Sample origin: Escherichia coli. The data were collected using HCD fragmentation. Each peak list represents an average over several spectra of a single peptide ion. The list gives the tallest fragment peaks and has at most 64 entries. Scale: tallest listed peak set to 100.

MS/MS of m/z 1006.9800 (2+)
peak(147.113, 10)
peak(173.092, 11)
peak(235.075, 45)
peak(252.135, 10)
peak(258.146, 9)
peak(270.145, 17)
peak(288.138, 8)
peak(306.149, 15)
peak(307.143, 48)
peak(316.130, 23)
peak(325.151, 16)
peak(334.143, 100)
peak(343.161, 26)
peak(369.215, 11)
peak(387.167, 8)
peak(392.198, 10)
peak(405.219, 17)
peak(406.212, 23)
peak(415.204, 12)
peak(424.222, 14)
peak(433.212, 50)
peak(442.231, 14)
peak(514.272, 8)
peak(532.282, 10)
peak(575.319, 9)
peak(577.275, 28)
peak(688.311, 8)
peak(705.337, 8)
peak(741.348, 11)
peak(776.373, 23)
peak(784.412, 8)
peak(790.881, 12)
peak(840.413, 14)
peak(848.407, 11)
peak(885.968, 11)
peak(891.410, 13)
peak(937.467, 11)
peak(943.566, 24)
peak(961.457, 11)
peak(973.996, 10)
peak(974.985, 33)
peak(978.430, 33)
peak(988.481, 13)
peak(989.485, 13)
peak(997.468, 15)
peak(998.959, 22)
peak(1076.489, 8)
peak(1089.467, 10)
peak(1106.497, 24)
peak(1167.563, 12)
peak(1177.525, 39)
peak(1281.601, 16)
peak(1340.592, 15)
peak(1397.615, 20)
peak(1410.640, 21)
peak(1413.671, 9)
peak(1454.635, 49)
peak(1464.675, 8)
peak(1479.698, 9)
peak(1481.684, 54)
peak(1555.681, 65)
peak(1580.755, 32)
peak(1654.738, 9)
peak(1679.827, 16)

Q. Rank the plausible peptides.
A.
1. MS[Oxidation]VVVAENTEH[Oxidation]HQLVC[Carbamidomethyl]K [0.95]
2. MS[Oxidation]VVVAENTEHH[Oxidation]QLVC[Carbamidomethyl]K [0.05]

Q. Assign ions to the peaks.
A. 147.113 (y1); 235.075 (b2); 306.149 (a3); 307.143 (y2); 316.130 (b3-18); 334.143 (b3); 405.219 (a4); 406.212 (y3); 415.204 (b4-18); 433.212 (b4); 514.272 (b5-18); 532.282 (b5); 741.348 (y12^2); 784.412 (y6); 790.881 (y13^2); 840.413 (y14^2); 937.467 (y7); 1076.489 (b10); 1167.563 (y9); 1281.601 (y10); 1410.640 (y11); 1481.684 (y12); 1580.755 (y13); 1679.827 (y14)